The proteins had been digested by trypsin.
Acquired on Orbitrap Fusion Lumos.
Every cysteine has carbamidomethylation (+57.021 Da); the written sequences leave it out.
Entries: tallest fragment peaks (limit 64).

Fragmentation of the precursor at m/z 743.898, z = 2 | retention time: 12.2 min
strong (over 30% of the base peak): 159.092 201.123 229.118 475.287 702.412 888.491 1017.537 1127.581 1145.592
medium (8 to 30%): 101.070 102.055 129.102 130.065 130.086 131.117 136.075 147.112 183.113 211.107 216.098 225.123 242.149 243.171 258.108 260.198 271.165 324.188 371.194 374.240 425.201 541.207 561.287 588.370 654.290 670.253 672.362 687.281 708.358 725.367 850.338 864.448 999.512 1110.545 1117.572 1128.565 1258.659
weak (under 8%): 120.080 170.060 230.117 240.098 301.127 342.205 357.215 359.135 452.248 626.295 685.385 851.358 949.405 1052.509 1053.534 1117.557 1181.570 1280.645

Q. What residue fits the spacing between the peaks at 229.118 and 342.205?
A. The gap amounts to 113.087; the matching residue is leucine or isoleucine (L/I) at residue mass 113.084.

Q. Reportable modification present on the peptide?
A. No modifications to list.

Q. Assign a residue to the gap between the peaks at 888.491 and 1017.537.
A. With a residue mass of 129.043, glutamate (E) matches the gap of 129.046.

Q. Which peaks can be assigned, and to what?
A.
m/z 147.112: y1
m/z 260.198: y2
m/z 374.240: y3
m/z 475.287: y4
m/z 588.370: y5
m/z 702.412: y6
m/z 888.491: y7
m/z 1017.537: y8
m/z 1145.592: y9
m/z 229.118: b2
m/z 342.205: b3
m/z 129.102: y1-H2O
m/z 130.086: y1-NH3
m/z 243.171: y2-NH3
m/z 357.215: y3-NH3
m/z 685.385: y6-NH3
m/z 1127.581: y9-H2O
m/z 1128.565: y9-NH3
m/z 211.107: b2-H2O
m/z 324.188: b3-H2O
m/z 452.248: b4-H2O
m/z 102.055: a1
m/z 201.123: a2
m/z 216.098: int TN
m/z 240.098: int QE-H2O
m/z 242.149: int IQ
m/z 258.108: int QE
m/z 301.127: int WN
m/z 371.194: int IQE
m/z 101.070: Imm-Q
m/z 159.092: Imm-W

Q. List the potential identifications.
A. EVIQEWNLTNIK
Assignment confidence: 99%
Next best: none